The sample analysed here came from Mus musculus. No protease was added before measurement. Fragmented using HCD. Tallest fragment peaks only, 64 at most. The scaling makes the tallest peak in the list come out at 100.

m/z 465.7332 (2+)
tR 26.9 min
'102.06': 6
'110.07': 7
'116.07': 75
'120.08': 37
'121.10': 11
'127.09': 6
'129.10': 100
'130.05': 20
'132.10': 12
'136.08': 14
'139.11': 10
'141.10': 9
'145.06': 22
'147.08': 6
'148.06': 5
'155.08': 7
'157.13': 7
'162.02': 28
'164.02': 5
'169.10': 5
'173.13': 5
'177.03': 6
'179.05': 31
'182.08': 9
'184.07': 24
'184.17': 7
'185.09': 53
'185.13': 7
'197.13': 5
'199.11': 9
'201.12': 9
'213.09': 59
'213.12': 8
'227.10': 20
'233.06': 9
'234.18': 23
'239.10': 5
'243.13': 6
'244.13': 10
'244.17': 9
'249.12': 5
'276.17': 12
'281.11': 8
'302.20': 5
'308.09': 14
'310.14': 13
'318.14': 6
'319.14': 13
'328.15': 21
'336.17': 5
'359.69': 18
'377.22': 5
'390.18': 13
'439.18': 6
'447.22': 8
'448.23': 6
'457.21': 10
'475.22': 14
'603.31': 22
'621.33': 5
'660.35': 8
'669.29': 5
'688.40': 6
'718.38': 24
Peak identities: 102.06 -> imm E, 116.07 -> y1, 120.08 -> imm F, 185.09 -> a2, 213.09 -> b2, 244.17 -> y2, 310.14 -> b3, 328.15 -> int PET, 359.69 -> y6++, 377.22 -> int TFK, 439.18 -> b4, 475.22 -> int PETF, 603.31 -> y5-H2O, 621.33 -> y5, 669.29 -> b6-H2O, 718.38 -> y6
Interpretation: PDPETFKP, firm
Mods: none
Formula: C43H63N9O14
Calculated monoisotopic mass: 929.4494 Da
Explained intensity: 39%
Backbone bonds with an ion: 5 of 7
Taxon: Mus musculus
Observed mass: 929.452 Da